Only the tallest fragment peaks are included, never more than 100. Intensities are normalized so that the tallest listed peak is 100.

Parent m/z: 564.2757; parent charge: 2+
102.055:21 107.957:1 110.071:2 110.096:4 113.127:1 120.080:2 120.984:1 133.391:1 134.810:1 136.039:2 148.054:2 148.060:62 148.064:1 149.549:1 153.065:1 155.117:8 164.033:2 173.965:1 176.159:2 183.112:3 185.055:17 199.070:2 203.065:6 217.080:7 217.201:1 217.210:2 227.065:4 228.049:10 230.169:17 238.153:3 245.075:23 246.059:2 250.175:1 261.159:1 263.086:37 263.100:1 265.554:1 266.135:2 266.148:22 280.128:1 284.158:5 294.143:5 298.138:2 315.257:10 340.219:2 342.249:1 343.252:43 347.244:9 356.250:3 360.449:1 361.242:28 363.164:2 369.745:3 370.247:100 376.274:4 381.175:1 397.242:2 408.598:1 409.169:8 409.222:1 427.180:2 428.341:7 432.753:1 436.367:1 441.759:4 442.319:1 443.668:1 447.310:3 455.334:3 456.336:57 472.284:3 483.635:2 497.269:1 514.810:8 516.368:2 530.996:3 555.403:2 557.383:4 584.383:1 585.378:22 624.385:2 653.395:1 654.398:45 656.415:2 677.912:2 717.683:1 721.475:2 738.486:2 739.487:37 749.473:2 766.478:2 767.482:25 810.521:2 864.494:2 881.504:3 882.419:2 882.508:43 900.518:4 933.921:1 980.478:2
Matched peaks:
148.060,y1
263.086,y2
343.252,b1
456.336,b2
585.378,b3
980.478,b6
245.075,y2-H2O
654.398,b4-H3PO4
767.482,b5-H3PO4
882.508,b6-H3PO4
315.257,a1
428.341,a2
557.383,a3
102.055,immonium E
230.169,tag ion
Putative IDs:
1. (+229.16)-LIES(+79.97)LDE | 0.99
Modified residues: a TMT 6/10/11-plex tag on the N-terminus and phosphorylation on S4 | Monoisotopic mass: 1126.5362 Da | Error: +0.6 ppm | Explained intensity: 51% | Backbone bonds with an ion: 5 of 6 | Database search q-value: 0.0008 | Source protein: Phosphocarrier protein HPr (CA_C1820, Q97I34) | Residues: 80-86 | Order not shown by the fragments: S4-L5

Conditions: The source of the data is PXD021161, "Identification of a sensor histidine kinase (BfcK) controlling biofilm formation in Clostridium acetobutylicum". Biological source: Clostridium acetobutylicum. Sample conditions: medium: P2 fermentation medium. Proteins were cut into peptides with trypsin. The spectra come from Q Exactive, and fragmentation was by HCD.